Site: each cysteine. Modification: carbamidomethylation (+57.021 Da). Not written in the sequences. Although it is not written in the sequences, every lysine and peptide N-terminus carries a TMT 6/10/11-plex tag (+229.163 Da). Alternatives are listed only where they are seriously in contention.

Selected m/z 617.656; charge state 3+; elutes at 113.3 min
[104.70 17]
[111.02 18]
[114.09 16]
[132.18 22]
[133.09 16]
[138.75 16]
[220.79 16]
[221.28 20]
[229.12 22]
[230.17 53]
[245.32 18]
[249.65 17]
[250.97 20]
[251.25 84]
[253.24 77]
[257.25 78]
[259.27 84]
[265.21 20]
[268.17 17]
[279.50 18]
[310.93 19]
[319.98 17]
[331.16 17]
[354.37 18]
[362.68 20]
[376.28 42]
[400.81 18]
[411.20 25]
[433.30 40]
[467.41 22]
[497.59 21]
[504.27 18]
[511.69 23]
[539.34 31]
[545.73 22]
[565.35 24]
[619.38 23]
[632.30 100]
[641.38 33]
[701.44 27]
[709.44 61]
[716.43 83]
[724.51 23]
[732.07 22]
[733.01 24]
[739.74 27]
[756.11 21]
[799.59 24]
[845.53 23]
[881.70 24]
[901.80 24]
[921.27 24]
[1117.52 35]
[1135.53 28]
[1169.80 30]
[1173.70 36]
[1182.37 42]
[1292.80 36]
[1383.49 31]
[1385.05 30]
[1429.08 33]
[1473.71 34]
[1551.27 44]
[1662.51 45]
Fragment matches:
230.17,intact tag
376.28,y1
433.30,y2
619.38,y3
632.30,b4
716.43,y4
1117.52,b9-18
1135.53,b9
Best hit: SGEEVSTTDPWGK (confidence 0.90)
Mods: only the fixed ones; Chemical formula: C75[13C]8H129N17[15N]2O28; Calculated mass: 1849.9464 Da; Bonds covered: 5 of 12; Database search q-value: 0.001; Taxon: Mytilus galloprovincialis; Residues the ladder does not order: S1-E4, V5-D9

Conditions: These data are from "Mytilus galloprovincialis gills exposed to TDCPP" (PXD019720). Source organism: Mytilus galloprovincialis. Sample details: run type: fraction series; material: gills; mixed conditions: control, solvent control (acetone) and TDCPP 10 µg/L at 7 and 28 days; extract: high pH reversed-phase peptide fraction; fraction: fraction 3. The digestion used trypsin. Measurements were performed with LTQ Orbitrap Elite as the instrument.